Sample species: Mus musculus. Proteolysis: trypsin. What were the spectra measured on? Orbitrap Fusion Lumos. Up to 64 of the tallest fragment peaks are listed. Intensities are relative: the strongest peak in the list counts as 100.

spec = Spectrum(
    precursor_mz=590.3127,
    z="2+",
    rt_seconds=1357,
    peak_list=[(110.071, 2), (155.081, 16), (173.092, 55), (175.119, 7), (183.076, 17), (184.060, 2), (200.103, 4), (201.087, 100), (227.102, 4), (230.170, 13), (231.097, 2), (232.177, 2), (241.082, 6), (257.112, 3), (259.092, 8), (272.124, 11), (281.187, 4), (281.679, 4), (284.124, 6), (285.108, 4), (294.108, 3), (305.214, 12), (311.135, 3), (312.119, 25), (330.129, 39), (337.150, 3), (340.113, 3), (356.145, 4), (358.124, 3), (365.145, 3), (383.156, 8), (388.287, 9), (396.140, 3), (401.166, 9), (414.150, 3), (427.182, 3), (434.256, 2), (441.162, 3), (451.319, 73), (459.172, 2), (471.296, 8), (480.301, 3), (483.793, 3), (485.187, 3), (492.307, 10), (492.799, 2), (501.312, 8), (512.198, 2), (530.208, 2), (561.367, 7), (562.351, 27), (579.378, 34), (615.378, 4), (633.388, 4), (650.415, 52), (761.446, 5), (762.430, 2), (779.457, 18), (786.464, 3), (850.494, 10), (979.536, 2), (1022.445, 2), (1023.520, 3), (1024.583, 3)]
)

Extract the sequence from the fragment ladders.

Given a precursor m/z of 590.3127 and a charge of 2+, the neutral mass equals 1178.611 Da.

The y series is read from the C-terminus and starts from water plus a proton (19.018):
y1 451.319: +432.301 = K(+304.21)
y2 579.378: +128.059 = Q
y3 650.415: +71.037 = A
y4 779.457: +129.042 = E
y5 850.494: +71.037 = A
y6 979.536: +129.042 = E
Step from the last y ion to MH+: 200.08 = a gap that could be A + E

b series, read from the N-terminus, starting from a proton (1.007):
b2 201.087: +200.080 = a gap that could be A + E
b3 330.129: +129.042 = E
b4 401.166: +71.037 = A
b5 530.208: +129.042 = E
What remains between the final b ion and the whole peptide (MH+, less water)? 631.40 = a gap of unknown composition

From these steps alone: [200.080 Da]EAEAQK[TMTpro].

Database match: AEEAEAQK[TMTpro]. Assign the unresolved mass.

200.080: AE, 200.080 by calculation
The whole peptide comes to 1178.610 Da, against 1178.611 measured.

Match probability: 99%
Fragment matches: 173.092 a(2) | 183.076 b(2)-H2O | 200.103 internal AQ | 201.087 b(2) | 231.097 internal EE-CO | 241.082 internal EE-H2O | 259.092 internal EE | 272.124 internal AEA | 305.214 intact tag | 312.119 b(3)-H2O | 330.129 b(3) | 383.156 b(4)-H2O | 401.166 b(4) | 451.319 y(1) | 459.172 internal EEAE | 512.198 b(5)-H2O | 530.208 b(5) | 561.367 y(2)-H2O | 562.351 y(2)-NH3 | 579.378 y(2) | 633.388 y(3)-NH3 | 650.415 y(3) | 761.446 y(4)-H2O | 762.430 y(4)-NH3 | 779.457 y(4) | 850.494 y(5) | 979.536 y(6)